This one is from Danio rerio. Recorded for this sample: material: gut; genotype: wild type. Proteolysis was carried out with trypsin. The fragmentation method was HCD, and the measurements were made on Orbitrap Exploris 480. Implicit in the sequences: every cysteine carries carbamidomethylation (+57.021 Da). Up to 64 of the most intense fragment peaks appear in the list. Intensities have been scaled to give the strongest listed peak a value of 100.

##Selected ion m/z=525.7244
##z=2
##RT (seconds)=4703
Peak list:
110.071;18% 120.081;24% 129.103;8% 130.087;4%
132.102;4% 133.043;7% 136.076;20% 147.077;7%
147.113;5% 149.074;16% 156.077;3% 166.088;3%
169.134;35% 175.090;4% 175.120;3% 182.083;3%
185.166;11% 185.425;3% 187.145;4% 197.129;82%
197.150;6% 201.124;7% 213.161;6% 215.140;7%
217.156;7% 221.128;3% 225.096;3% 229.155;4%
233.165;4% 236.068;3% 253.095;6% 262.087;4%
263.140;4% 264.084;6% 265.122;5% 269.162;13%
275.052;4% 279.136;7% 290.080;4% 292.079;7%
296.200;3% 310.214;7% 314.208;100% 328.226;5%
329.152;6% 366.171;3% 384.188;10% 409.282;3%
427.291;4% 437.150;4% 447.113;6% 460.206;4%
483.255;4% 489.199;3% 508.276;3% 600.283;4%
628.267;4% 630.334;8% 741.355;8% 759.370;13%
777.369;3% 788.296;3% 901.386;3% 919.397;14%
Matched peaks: 132.102: y1, 269.162: y2, 384.188: y3, 483.255: y4, 630.334: y5, 759.370: y6, 919.397: y7, 460.206: y7 2+, 292.079: b2, 366.171: y3-H2O, 741.355: y6-H2O, 901.386: y7-H2O, 264.084: a2, 437.150: int. CEF, 110.071: imm. H, 120.081: imm. F, 133.043: imm. C(cam)
Candidate: MCEFVDHL - 0.99
Modified residues: only the fixed ones; Theoretical neutral mass: 1049.4310 Da; Mass error: +3.1 ppm; Share of listed intensity explained: 25%; Taxon: Danio rerio; Neutral mass: 1049.434 Da; Cleavage: one end was not made by the enzyme; Order taken from the database: none